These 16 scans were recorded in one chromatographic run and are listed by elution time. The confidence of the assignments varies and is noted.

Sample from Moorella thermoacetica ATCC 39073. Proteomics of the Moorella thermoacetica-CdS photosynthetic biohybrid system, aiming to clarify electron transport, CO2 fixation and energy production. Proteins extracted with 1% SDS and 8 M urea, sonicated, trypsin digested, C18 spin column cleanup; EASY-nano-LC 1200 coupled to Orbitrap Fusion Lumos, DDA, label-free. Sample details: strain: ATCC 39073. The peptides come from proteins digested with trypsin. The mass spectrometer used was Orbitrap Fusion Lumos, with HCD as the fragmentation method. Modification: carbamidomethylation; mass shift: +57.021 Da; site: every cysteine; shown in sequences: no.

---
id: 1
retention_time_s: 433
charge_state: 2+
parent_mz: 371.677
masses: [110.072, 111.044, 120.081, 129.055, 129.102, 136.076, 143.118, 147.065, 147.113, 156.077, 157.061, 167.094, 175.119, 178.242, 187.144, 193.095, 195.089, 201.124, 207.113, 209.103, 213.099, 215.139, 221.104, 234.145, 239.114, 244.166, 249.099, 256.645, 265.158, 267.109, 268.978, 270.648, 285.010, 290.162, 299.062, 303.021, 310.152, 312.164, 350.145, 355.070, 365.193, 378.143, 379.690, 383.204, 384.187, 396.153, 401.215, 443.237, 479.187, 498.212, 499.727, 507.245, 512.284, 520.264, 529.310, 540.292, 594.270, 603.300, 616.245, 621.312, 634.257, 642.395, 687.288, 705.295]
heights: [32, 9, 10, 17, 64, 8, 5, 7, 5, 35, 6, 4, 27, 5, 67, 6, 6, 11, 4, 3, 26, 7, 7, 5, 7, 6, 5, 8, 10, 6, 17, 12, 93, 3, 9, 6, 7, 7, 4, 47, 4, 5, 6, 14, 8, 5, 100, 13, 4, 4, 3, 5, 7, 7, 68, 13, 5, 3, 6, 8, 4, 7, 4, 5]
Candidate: SDPGNPR
Match probability: 90%
Mods: none
Residues the ladder does not order: S1-D2, G4-P6
Labelled peaks: {"175.12": "y1", "540.29": "y5", "443.24": "y4", "270.65": "y5++"}

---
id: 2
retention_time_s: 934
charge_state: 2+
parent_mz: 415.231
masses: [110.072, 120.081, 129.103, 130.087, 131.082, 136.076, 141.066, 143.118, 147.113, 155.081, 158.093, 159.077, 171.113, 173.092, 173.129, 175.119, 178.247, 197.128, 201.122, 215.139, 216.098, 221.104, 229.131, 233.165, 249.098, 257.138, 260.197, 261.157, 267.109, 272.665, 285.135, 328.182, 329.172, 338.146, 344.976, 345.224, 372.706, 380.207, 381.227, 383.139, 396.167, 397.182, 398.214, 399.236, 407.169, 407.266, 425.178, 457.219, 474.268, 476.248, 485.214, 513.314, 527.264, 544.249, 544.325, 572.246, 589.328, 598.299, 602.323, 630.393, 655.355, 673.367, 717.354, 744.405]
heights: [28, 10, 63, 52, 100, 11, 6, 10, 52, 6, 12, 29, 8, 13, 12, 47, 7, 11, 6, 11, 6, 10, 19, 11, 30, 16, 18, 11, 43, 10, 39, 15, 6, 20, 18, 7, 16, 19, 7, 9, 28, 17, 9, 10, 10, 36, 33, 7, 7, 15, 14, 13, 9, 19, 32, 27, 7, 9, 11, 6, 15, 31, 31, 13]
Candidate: SGATPLGAR
Match probability: 90%
Mods: none
Residues the ladder does not order: S1-A3, P5-A8
Labelled peaks: {"175.12": "y1", "229.13": "y2-NH3", "513.31": "y5", "158.09": "y1-NH3", "399.24": "y4-NH3", "216.10": "b3"}

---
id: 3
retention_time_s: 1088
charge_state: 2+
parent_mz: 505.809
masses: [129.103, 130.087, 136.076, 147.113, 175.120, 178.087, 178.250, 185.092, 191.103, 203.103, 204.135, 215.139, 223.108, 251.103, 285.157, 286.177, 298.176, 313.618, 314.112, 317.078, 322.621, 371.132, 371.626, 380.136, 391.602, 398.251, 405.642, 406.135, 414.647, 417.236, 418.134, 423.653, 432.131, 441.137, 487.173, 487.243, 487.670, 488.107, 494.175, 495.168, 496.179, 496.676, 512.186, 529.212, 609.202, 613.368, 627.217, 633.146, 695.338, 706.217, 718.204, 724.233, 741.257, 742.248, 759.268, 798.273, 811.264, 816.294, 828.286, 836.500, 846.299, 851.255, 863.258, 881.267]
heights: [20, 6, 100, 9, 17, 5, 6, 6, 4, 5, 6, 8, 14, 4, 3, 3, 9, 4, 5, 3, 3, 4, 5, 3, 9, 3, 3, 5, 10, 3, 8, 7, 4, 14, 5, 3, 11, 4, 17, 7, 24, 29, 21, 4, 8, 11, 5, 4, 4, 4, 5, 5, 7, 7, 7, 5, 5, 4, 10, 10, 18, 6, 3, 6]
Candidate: IQRPIIDR
Match probability: 70%
Labelled peaks: {"175.12": "y1", "613.37": "y5", "836.50": "b7", "298.18": "y5-H2O++", "398.25": "b3"}

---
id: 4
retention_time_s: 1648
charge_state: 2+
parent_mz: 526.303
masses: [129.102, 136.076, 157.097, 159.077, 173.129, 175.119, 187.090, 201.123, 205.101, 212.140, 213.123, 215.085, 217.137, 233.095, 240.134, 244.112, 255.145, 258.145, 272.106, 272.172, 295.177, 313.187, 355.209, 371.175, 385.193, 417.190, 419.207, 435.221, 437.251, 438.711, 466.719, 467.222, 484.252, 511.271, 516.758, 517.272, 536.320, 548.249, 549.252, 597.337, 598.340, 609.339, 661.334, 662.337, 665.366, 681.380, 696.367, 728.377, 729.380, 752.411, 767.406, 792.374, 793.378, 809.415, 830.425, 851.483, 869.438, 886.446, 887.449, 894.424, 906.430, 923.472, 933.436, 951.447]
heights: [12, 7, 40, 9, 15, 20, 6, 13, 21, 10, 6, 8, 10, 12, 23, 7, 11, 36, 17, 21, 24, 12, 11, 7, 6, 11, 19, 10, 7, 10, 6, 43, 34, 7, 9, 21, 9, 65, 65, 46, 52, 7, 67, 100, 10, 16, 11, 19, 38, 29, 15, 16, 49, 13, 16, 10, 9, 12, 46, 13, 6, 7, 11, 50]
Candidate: SLVAGLAAHGR
Match probability: 90%
Mods: none
Residues the ladder does not order: S1-L2, G5-L6, A7-G10
Labelled peaks: {"752.41": "y8", "175.12": "y1", "681.38": "y7", "173.13": "a2", "201.12": "b2", "851.48": "y9", "511.27": "y5"}
Probable second peptide in the scan: VGTMIEM(ox)PR, 2+, precursor 525.26. Ions: b2 157.10, b3 258.15, y2 272.17, y3 419.21, y4 548.25, y5 661.33, y6 792.37

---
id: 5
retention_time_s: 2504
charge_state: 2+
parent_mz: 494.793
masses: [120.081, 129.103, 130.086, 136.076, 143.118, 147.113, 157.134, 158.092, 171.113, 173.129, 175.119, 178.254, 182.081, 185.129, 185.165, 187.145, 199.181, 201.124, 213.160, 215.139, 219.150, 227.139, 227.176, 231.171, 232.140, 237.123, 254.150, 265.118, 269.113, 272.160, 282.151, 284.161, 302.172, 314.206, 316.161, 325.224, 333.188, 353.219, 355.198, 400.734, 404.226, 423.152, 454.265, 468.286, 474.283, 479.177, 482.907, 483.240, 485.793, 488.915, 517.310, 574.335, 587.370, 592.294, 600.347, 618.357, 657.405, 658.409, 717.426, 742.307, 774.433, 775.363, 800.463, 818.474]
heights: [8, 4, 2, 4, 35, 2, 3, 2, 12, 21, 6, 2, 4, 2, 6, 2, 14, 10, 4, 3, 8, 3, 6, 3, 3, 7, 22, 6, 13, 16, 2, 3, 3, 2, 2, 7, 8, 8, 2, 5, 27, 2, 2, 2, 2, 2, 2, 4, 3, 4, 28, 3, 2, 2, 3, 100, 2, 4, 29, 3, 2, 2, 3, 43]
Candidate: GITVTLATGR
Match probability: 99%
Mods: none
Residues the ladder does not order: G1-I2
Labelled peaks: {"618.36": "y6", "818.47": "y8", "143.12": "a2", "717.43": "y7", "517.31": "y5", "404.23": "y4", "254.15": "b3-H2O", "173.13": "internal TV-CO", "272.16": "b3", "171.11": "b2", "201.12": "internal TV", "333.19": "y3", "353.22": "b4-H2O", "175.12": "y1", "400.73": "y8-H2O++", "232.14": "y2", "215.14": "internal IT", "157.13": "internal LA-CO", "302.17": "internal TVT", "800.46": "y8-H2O", "600.35": "y6-H2O", "485.79": "p-H2O++", "284.16": "internal TVT-H2O", "187.15": "internal IT-CO", "185.13": "internal LA", "316.16": "y3-NH3", "454.27": "b5-H2O", "314.21": "internal ITV", "158.09": "y1-NH3"}

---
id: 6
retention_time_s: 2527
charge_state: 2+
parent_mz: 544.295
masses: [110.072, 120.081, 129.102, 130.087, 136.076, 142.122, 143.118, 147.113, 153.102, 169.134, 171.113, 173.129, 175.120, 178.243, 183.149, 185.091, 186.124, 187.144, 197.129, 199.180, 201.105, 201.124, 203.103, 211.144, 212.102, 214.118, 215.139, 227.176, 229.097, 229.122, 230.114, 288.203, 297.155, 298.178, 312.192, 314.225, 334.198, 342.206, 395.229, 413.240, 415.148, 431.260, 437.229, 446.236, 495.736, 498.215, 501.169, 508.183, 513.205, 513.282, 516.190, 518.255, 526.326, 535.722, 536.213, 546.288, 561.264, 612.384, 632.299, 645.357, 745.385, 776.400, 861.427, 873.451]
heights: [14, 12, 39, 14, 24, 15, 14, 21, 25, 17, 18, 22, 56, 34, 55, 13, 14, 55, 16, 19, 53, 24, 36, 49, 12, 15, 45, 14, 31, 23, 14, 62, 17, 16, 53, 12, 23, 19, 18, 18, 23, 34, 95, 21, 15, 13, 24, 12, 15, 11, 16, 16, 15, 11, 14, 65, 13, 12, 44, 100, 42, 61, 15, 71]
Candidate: ITPMVDGGGLK
Match probability: 99%
Mods: none
Residues the ladder does not order: I1-T2, G7-L10
Labelled peaks: {"645.36": "y7", "437.23": "y9++", "873.45": "y9", "546.29": "y6", "776.40": "y8", "187.14": "a2", "312.19": "b3", "215.14": "b2", "129.10": "y1-H2O", "431.26": "y5", "147.11": "y1", "197.13": "b2-H2O", "130.09": "y1-NH3"}

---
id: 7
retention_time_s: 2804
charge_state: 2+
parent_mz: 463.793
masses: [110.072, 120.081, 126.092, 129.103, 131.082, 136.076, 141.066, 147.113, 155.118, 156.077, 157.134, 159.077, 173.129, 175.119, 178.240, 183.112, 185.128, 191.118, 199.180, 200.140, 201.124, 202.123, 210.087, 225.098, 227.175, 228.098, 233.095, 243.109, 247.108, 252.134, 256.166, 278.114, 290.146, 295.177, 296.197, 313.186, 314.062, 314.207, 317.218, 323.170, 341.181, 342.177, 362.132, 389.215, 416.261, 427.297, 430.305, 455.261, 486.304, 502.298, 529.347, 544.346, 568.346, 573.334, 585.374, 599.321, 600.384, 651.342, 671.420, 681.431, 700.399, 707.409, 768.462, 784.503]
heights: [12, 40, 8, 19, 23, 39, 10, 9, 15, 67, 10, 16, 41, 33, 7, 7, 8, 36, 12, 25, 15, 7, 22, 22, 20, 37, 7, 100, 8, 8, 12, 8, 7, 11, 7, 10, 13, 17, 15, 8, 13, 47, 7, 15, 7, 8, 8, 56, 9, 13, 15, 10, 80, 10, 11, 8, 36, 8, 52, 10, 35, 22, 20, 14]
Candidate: AALAAIQIR
Match probability: 90%
Mods: none
Residues the ladder does not order: Q7-I8
Labelled peaks: {"671.42": "y6", "600.38": "y5", "175.12": "y1", "529.35": "y4", "784.50": "y7", "256.17": "b3", "416.26": "y3"}

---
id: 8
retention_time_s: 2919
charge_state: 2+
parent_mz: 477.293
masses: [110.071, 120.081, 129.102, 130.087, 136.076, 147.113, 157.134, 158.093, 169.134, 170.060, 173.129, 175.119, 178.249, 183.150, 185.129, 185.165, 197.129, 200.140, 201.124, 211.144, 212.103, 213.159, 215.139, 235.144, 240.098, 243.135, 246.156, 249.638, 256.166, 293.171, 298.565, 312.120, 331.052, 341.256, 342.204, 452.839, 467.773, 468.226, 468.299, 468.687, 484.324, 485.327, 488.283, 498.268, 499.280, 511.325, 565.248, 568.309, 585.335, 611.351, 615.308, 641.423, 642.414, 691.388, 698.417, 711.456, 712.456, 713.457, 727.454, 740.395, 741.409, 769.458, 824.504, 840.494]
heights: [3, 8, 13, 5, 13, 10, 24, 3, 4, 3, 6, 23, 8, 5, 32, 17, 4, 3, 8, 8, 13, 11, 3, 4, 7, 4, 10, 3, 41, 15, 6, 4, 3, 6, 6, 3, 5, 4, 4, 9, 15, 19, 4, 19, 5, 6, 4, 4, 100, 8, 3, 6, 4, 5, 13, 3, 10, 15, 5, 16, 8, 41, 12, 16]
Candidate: LAALPLEAR
Match probability: 99%
Mods: none
Residues the ladder does not order: L6-E7
Labelled peaks: {"585.34": "y5", "769.46": "y7", "256.17": "b3", "185.13": "b2", "157.13": "a2", "175.12": "y1", "840.49": "y8", "293.17": "y5++", "698.42": "y6", "246.16": "y2", "211.14": "internal LP", "183.15": "internal LP-CO", "568.31": "y5-NH3", "243.14": "internal LE", "488.28": "y4", "215.14": "internal LE-CO", "158.09": "y1-NH3"}

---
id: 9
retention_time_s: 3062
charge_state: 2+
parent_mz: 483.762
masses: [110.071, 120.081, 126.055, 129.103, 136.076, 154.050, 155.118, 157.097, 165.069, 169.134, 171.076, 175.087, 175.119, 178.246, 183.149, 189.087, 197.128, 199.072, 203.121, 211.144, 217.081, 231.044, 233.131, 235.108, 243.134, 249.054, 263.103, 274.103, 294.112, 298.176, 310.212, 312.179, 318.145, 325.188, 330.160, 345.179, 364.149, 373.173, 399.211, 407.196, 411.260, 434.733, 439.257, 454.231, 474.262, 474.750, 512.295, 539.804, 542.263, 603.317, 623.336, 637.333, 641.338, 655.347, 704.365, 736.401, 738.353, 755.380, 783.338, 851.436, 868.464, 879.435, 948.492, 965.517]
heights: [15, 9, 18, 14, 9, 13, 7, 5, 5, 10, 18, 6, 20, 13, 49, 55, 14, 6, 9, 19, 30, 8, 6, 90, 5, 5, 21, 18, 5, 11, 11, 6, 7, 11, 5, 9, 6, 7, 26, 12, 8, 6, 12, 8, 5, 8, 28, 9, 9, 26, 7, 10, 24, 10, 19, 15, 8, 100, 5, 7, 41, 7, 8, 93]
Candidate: VMVYDLAR
Match probability: 90%
Mods: none
Residues the ladder does not order: V1-M2, D5-A7
Labelled peaks: {"175.12": "y1", "736.40": "y6", "637.33": "y5", "203.12": "a2", "136.08": "imm(Y)", "474.75": "p-H2O++", "312.18": "b3-H2O", "474.26": "y4"}
Probable second peptide in the scan: SEGVIPLNELSHR, 3+, precursor 484.26. Ions: b2 217.08, b3 274.10, b4 373.17, y3 399.21, y4 512.30, y5 641.34, y6 755.38, y7 868.46, y8 965.52

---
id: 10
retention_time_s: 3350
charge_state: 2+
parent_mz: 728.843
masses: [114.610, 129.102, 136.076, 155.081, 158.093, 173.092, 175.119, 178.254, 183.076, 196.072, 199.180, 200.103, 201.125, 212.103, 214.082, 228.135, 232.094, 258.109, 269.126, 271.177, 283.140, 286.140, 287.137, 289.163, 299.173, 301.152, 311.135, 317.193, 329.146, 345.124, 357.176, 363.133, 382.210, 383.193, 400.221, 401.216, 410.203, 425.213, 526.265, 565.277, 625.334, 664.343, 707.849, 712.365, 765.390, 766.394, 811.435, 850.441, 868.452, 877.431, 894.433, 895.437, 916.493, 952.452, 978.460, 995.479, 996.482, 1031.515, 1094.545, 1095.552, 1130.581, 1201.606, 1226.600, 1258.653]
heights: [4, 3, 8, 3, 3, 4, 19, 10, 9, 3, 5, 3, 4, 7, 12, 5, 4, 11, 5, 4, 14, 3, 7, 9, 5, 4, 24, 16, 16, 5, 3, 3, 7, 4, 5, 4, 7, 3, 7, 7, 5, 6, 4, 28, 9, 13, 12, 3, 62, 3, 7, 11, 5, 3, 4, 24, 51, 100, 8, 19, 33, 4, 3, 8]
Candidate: GSSMVTETVFENR
Match probability: 99%
Mods: none
Residues the ladder does not order: G1-S3, F10-E11
Labelled peaks: {"995.48": "y8", "175.12": "y1", "214.08": "b3-H2O", "289.16": "y2", "765.39": "y6", "1094.55": "y9", "565.28": "y4", "894.43": "y7", "664.34": "y5", "345.12": "b4-H2O", "383.19": "y6++", "232.09": "b3", "978.46": "y8-NH3", "363.13": "b4", "158.09": "y1-NH3"}

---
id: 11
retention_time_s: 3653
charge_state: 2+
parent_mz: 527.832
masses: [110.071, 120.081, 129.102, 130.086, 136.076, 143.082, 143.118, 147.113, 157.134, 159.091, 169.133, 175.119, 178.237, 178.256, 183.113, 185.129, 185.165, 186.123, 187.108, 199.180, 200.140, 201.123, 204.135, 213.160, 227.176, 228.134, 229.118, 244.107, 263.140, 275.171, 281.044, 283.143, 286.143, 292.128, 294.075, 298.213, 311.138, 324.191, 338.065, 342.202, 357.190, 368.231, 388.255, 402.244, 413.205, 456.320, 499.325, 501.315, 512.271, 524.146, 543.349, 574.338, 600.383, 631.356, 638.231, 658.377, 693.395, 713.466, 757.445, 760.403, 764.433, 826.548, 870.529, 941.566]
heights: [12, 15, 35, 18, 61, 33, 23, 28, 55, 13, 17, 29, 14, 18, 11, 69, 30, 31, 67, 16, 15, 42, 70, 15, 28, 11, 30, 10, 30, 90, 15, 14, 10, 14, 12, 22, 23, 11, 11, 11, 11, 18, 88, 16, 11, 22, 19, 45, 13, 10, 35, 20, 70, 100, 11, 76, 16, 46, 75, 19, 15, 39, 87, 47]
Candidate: IALVDSPLVK
Match probability: 99%
Mods: none
Residues the ladder does not order: P7-V9
Labelled peaks: {"870.53": "y8", "658.38": "y6", "757.45": "y7", "185.13": "b2", "157.13": "a2", "941.57": "y9", "129.10": "y1-H2O", "543.35": "y5", "147.11": "y1", "298.21": "b3", "456.32": "y4", "130.09": "y1-NH3", "413.21": "internal DSPL"}

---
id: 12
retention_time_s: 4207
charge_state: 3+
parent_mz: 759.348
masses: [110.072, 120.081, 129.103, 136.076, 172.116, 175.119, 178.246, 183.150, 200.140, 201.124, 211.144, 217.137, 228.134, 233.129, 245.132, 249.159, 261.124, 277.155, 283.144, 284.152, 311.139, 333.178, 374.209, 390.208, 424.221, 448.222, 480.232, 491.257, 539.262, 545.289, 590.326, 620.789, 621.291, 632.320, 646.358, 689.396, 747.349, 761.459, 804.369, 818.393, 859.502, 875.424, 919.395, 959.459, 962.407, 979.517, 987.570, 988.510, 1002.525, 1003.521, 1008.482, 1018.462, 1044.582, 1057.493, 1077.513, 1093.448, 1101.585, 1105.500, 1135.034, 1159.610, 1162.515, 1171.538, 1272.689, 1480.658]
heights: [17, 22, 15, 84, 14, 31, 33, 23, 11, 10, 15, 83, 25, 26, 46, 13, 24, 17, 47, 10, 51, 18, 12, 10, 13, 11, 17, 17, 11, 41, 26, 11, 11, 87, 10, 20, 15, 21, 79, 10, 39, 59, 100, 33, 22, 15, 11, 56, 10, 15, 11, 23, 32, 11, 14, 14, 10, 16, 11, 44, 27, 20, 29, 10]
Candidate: YPLIDGHGNFGSVDGDSPAAMR
Match probability: 90%
Mods: none
Residues the ladder does not order: Y1-P2, I4-H7, G8-F10, P18-M21
Labelled peaks: {"919.40": "y9", "632.32": "y6", "136.08": "imm(Y)", "804.37": "y8", "545.29": "y5", "175.12": "y1", "1162.52": "y12", "233.13": "a2", "261.12": "b2", "1018.46": "y10", "120.08": "imm(F)", "110.07": "imm(H)", "1105.50": "y11", "747.35": "y7", "374.21": "b3", "1008.48": "y20++", "621.29": "b12-NH3++", "620.79": "b12-H2O++", "1480.66": "y15"}

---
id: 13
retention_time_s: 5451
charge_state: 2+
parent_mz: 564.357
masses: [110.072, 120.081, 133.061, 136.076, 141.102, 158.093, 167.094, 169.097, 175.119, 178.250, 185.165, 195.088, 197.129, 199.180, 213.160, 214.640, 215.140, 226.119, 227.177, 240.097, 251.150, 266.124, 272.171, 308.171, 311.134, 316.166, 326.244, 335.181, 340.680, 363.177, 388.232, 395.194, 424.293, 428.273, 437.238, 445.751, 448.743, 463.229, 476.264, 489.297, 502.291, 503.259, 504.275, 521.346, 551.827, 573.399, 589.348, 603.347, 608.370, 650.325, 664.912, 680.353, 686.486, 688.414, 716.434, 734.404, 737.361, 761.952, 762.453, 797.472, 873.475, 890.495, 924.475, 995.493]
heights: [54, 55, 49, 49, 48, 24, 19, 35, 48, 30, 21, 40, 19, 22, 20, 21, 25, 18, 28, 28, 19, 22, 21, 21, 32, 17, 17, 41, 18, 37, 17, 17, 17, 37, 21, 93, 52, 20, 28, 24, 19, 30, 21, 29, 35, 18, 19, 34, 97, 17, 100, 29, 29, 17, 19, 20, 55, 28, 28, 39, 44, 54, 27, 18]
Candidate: EQALLLILSK
Match probability: 60%
Labelled peaks: {"311.13": "b3-H2O", "686.49": "y6", "240.10": "b2-H2O", "573.40": "y5"}

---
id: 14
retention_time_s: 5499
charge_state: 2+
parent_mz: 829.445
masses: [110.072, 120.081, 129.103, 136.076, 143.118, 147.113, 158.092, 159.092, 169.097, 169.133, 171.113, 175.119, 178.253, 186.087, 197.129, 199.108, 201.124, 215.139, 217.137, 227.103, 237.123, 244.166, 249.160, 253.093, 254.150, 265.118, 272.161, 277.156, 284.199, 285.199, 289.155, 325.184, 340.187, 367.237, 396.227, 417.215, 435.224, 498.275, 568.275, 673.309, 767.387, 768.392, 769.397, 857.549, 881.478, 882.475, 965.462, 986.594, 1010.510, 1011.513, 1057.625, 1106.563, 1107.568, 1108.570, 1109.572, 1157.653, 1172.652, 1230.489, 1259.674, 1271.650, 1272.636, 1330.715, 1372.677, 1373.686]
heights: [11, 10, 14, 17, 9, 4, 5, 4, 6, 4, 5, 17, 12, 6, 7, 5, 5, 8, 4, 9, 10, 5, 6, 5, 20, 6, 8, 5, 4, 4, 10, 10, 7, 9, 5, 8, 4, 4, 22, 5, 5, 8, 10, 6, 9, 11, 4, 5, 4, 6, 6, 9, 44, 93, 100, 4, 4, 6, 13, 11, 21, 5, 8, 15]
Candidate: AAANASDAETIEILLR
Match probability: 90%
Mods: none
Residues the ladder does not order: A1-N4, T10-L15
Labelled peaks: {"175.12": "y1", "1259.67": "y11", "1057.63": "y9", "857.55": "y7", "1330.72": "y12", "158.09": "y1-NH3", "986.59": "y8", "1172.65": "y10"}

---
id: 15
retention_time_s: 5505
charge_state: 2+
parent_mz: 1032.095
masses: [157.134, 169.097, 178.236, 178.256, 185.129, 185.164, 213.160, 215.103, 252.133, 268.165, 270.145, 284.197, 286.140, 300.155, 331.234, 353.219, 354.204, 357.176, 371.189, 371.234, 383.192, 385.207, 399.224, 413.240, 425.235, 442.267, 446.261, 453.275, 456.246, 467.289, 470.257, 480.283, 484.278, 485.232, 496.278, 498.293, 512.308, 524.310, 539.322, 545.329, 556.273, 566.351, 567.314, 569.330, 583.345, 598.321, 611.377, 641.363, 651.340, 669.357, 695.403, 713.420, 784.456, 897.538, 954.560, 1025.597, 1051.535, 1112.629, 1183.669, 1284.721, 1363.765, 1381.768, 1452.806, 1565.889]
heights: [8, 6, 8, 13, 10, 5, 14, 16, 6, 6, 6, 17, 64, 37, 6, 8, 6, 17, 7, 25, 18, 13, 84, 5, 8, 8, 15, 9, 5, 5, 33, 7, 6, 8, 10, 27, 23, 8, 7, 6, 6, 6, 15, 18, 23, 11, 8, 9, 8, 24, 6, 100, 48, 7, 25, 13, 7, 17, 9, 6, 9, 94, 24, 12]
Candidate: VDAIVLAPTASAGIAPAVDLAK
Match probability: 99%
Mods: none
Residues the ladder does not order: V1-D2, P16-A17, L20-K22
Labelled peaks: {"713.42": "y7", "1381.77": "y15", "399.22": "b4", "286.14": "b3", "784.46": "y8", "300.16": "internal DAI", "498.29": "b5", "954.56": "y10", "1452.81": "y16", "383.19": "internal PAVD", "357.18": "internal PTAS", "284.20": "internal AIV", "1112.63": "y12", "215.10": "b2", "567.31": "internal PAVDLA", "446.26": "y4", "213.16": "internal IV", "1025.60": "y11", "1565.89": "y17", "496.28": "internal PAVDL", "185.13": "internal AI", "1183.67": "y13", "1363.77": "y15-H2O", "611.38": "b6", "353.22": "internal IAPA", "485.23": "internal PTASAG", "157.13": "internal AI-CO", "897.54": "y9", "480.28": "b5-H2O", "169.10": "internal AP", "270.15": "internal APT", "331.23": "y3", "545.33": "y5", "695.40": "y7-H2O", "252.13": "internal APT-H2O", "1284.72": "y14", "268.17": "internal PAV", "185.16": "internal IV-CO"}

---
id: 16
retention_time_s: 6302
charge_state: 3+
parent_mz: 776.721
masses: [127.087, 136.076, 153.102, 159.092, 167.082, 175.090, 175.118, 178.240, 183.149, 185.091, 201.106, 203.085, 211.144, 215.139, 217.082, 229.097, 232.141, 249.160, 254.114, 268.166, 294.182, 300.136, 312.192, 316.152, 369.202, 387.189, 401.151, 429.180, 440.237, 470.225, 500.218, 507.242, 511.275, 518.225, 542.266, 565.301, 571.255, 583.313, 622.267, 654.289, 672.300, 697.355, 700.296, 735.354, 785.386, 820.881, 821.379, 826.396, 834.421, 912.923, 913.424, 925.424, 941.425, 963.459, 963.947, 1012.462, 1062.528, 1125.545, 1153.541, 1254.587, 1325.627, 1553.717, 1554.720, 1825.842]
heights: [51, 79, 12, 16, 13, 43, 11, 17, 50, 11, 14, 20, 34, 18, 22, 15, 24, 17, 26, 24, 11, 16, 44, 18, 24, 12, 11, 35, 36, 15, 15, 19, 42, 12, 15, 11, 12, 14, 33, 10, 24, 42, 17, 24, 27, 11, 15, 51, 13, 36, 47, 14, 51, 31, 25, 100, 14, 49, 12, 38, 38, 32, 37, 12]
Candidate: IDPALADAEGEAIVEVLDSEGSK
Match probability: 90%
Mods: none
Residues the ladder does not order: I1-A12, S19-K23
Labelled peaks: {"1125.55": "a12", "622.27": "y6", "963.46": "y9", "735.35": "y7", "507.24": "y5", "1062.53": "y10", "834.42": "y8", "1153.54": "b12"}